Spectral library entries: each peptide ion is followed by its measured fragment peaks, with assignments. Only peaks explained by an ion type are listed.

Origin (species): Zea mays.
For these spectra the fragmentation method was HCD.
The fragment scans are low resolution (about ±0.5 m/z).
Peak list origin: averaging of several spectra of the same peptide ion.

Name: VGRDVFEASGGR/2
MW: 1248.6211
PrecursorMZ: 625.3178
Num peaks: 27
157.10 14 b2
175.17 41 y1
215.17 11 y2-NH3
272.18 19 y3-NH3
313.25 21 b3
359.27 16 y4-NH3
376.31 17 y4
411.24 24 b4-NH3
428.34 31 b4
447.29 54 y5
527.43 10 b5
547.48 13 y10++
616.75 100 precursor-H2O++
674.45 14 b6
723.43 58 y7
724.37 17 y7 isotope
803.53 48 b7
822.50 43 y8
823.50 14 y8 isotope
874.54 20 b8
919.51 16 y9-H2O
937.50 49 y9
938.53 18 y9 isotope
961.61 14 b9
1018.62 12 b10
1075.70 17 b11 or y10-H2O
1093.59 18 y10
Conf.: 99%